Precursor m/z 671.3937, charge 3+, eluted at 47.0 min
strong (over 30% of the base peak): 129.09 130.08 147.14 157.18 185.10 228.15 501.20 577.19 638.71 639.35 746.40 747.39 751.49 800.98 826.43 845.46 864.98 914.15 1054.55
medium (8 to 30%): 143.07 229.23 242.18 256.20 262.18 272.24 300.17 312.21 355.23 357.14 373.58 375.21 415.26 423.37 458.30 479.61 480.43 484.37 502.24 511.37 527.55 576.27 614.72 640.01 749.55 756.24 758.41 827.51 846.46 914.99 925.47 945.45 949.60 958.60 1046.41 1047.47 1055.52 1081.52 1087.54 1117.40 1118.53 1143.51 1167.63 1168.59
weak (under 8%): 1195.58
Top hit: GIIKVGEEVEIVGIKETAK
Match confidence: 99%
PTMs: none; Elemental formula: C90H158N22O29; Calculated mass: 2011.1565 Da; Error: +1.4 ppm; Bonds covered: 11 of 18; Precursor neutral mass: 2011.159 Da; Residues whose order the peaks leave open: G1-I2, G6-E8, G13-I14, K15-A18
Annotated peaks: 147.14 y1 +K; 576.27 y5; 746.40 y7 +GI; 845.46 y8 +V; 423.37 y8²⁺; 958.60 y9 +I; 1087.54 y10 +E; 751.49 y14²⁺; 501.20 y14³⁺; 800.98 y15²⁺ +V; 864.98 y16²⁺ +K; 577.19 y16³⁺; 614.72 y17³⁺ +I; 511.37 b5; 826.43 b8 +GEE; 925.47 b9 +V; 1054.55 b10 +E; 1167.63 b11 +I; 129.09 y1-H2O; 143.07 a2; 256.20 a3 or b5²⁺; 747.39 y7 isotope; 846.46 y8 isotope; 1055.52 b10 isotope; 1168.59 b11 isotope

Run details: Cleavage enzyme: trypsin. Instrument and fragmentation method: Orbitrap Fusion, HCD. Expect fragment mass errors of up to 0.5 m/z.